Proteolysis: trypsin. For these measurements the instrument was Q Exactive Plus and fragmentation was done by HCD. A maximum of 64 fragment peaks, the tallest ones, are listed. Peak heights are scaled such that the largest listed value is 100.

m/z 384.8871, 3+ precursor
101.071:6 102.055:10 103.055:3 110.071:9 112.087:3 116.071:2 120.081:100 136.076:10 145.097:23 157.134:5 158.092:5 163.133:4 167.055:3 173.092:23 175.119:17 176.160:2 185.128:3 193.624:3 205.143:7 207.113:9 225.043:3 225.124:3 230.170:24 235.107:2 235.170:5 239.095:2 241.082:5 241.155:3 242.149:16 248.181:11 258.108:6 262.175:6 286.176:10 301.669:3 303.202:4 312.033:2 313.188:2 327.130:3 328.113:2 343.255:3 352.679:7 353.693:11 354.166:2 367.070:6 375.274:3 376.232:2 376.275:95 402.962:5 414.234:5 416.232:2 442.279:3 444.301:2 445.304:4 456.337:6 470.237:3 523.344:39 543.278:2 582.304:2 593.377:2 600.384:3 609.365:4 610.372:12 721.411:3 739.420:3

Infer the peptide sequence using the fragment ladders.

Neutral mass 1151.639 Da (precursor m/z 384.8871, 3+).

y series (read from the C-terminus; start 19.018, water plus a proton):
y1 376.275: +357.257 = K(+229.16)
y2 523.344: +147.069 = F
y3 610.372: +87.028 = S
y4 739.420: +129.048 = E
Spacing between the final y ion and MH+: 413.23 = residues left unassigned

b series, N-terminal end first, starting from the mass of a proton (1.007):
b2 173.092: +172.085 = tentatively A + T, order unknown
b3 286.176: +113.084 = L/I
b4 414.234: +128.058 = Q
b5 543.278: +129.044 = E
Delta mass, final b ion to full peptide (MH+ minus water): 591.36 = residues left unassigned

Putting the steps together: [gap 172.085]LQESFK(tmt). This is not a full sequence. L is written for L/I.

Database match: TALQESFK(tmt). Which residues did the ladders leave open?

172.085: TA, 172.085 by calculation
Peptide mass: 1151.639 Da (calculated).

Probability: 99%
What each peak is:
376.275,y1
523.344,y2
262.175,y2 2+
610.372,y3
739.420,y4
173.092,b2
286.176,b3
414.234,b4
543.278,b5
721.411,y4-H2O
145.097,a2
157.134,int AL-CO
185.128,int AL
207.113,int SF-CO
235.107,int SF
242.149,int LQ
258.108,int QE
313.188,int ALQ
101.071,imm(Q)
102.055,imm(E)
120.081,imm(F)
230.170,cleaved tag